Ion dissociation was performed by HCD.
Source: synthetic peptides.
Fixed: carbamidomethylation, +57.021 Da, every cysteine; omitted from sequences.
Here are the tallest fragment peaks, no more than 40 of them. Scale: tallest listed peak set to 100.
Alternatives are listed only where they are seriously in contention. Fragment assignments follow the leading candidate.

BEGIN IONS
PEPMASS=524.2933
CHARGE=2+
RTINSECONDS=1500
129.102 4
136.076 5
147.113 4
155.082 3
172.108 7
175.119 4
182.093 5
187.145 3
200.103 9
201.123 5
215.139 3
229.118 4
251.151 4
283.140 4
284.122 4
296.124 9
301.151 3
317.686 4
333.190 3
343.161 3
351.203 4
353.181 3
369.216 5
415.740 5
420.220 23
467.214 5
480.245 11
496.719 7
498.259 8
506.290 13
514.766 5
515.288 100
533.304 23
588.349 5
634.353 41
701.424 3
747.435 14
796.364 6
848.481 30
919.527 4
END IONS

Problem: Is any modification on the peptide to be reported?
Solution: No, there is none to report.

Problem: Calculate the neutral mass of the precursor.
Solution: 1046.572 Da, where the mass equals 2 times (m/z − 1.00728).

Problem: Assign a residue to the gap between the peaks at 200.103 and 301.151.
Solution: For a gap of 101.048, the match is threonine (T), with residue mass 101.048.

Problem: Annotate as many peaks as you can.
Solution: {"a2": 172.108, "y1": 175.119, "b2-H2O": 182.093, "internal-TL-CO": 187.145, "b2": 200.103, "internal-IS": 201.123, "internal-TL": 215.139, "b3-H2O": 283.140, "b3-NH3": 284.122, "b3": 301.151, "y3": 333.190, "y8-H2O(2+)": 415.740, "y4": 420.220, "b5-NH3": 498.259, "y5": 533.304, "y6": 634.353, "y7": 747.435, "y8": 848.481, "y9": 919.527}

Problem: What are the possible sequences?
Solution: QATLTISSAR
Chance of being right: 99%